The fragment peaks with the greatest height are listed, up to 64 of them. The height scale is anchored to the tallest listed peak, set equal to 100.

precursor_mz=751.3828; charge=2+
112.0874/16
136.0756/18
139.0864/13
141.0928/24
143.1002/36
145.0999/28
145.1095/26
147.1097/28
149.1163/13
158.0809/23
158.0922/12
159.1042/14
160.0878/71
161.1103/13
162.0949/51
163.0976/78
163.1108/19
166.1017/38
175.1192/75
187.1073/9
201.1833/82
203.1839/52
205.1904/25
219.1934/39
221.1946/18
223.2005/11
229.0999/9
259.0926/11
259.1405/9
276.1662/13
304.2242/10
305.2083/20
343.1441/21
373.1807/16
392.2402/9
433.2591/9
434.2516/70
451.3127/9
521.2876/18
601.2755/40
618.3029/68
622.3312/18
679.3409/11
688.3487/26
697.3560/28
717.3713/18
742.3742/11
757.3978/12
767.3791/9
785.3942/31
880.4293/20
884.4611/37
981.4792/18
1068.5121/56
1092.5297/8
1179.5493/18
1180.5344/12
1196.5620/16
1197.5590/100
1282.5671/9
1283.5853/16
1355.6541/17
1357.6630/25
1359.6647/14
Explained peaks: y(1) = 175.1192, y(2) = 276.1662, y(5) = 618.3029, y(6) = 717.3713, y(7) = 880.4293, y(8) = 981.4792, y(9) = 1068.5121, b(1) = 434.2516, b(2) = 521.2876, b(3) = 622.3312, b(4) = 785.3942, b(5) = 884.4611, y(1)-NH3 = 158.0922, y(2)-NH3 = 259.1405, y(3)-NH3 = 373.1807, y(5)-NH3 = 601.2755, b(4)-H2O = 767.3791, a(4) = 757.3978, p-H2O(2+) = 742.3742, internal PMN = 343.1441, immonium R-NH3 = 112.0874, immonium Y = 136.0756
First choice: [+304.2054]-ESTYVPMNTR (99%)
PTMs: an iTRAQ 8-plex tag on the N-terminus
Formula: C57[13C]7H104N17[15N]O21S
Monoisotopic mass: 1500.7549 Da
Precursor error: -2.6 ppm
Bond coverage: 7 of 9
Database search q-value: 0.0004
From protein: Mannose-6-phosphate isomerase (MAE_36870, B0JNS9)
Species: Microcystis aeruginosa

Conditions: The sample is from Microcystis aeruginosa. The sample: strain: FACHB-905; material: cells; medium: BG-11 with varied phosphorus; time: 7 days; mixed conditions: phosphorus 5.4 mg/L (2 replicates), 0.054 mg/L (3 replicates), 0 mg/L (3 replicates); fraction: SCX fraction 5. The proteins were cleaved with trypsin. The mass spectrometer used was Q Exactive HF, with HCD as the fragmentation method.